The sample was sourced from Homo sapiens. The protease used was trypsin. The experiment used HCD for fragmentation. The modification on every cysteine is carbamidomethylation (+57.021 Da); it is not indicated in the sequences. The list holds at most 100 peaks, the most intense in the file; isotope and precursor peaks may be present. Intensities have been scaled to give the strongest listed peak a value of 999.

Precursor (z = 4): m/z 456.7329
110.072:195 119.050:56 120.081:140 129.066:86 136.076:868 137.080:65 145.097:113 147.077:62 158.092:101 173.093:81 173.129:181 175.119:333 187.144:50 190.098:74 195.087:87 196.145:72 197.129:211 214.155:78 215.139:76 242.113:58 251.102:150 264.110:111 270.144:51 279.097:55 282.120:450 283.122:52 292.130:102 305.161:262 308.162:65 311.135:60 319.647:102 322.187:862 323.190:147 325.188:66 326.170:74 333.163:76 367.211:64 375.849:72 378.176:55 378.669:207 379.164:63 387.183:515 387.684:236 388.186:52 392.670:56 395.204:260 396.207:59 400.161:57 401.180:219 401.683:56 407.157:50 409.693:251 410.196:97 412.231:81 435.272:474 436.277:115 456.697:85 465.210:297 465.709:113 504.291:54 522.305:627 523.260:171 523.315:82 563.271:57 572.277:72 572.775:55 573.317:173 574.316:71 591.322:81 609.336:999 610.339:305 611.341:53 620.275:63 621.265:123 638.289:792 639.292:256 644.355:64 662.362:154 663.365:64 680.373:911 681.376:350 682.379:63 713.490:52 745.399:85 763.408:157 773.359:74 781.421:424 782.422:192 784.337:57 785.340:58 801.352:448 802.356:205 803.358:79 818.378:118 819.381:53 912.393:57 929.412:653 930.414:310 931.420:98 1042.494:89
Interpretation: SGHIQDYQITASSIFR picked at isotope +1 - 0.90
Modified residues: none
Theoretical neutral mass: 1821.9010 Da
Intensity explained: 80%
From protein: EGF-like repeat and discoidin I-like domain-containing protein 3 (EDIL3, O43854)
Position in protein: 327-342
Precursor neutral mass: 1822.902 Da (M+1 peak)
Order not shown by the fragments: S1-H3
Fragment annotation: 609.34 -> y5 | 680.37 -> y6 | 136.08 -> imm Y | 322.19 -> y2 | 638.29 -> b6 | 929.41 -> b8 | 522.31 -> y4 | 435.27 -> y3 | 282.12 -> b3 | 801.35 -> b7 | 781.42 -> y7 | 681.38 -> y6 M+1 | 175.12 -> y1 | 930.41 -> b8 M+1 | 610.34 -> y5 M+1 | 465.21 -> b8^2 | 305.16 -> y2-NH3 | 395.20 -> b4 | 639.29 -> b6 M+1 | 401.18 -> b7^2 | 197.13 -> int(IT-H2O) | 802.36 -> b7 M+1 | 110.07 -> imm H | 782.42 -> y7 M+1 | 523.26 -> b5 | 763.41 -> y7-H2O | 662.36 -> y6-H2O | 251.10 -> int(DY-CO) | 323.19 -> y2 M+1 | 120.08 -> imm F | 621.27 -> b6-NH3 | 436.28 -> y3 M+1 | 465.71 -> b8^2 M+1 | 145.10 -> int(TA-CO) | 264.11 -> b3-H2O | 319.65 -> b6^2 | 292.13 -> int(YQ) | 158.09 -> y1-NH3 | 931.42 -> b8 M+2 | 1042.49 -> b9 | 195.09 -> int(GH) | 173.09 -> int(TA) | 591.32 -> y5-H2O | 803.36 -> b7 M+2 | 215.14 -> int(IT) | 773.36 -> a7 | 572.28 -> b10^2 | 137.08 -> imm Y M+1 | 367.21 -> a4 | 663.37 -> y6-H2O M+1 | 620.28 -> b6-H2O | 682.38 -> y6 M+2 | 311.14 -> b6-NH3^2 | 396.21 -> b4 M+1 | 563.27 -> b10-H2O^2 | 912.39 -> b8-NH3 | 401.68 -> b7^2 M+1 | 392.67 -> b7-NH3^2 | 572.78 -> b10^2 M+1 | 279.10 -> int(DY) | 504.29 -> y4-H2O | 611.34 -> y5 M+2 | 283.12 -> b3 M+1 | 187.14 -> int(IT-CO) | 407.16 -> int(QDY)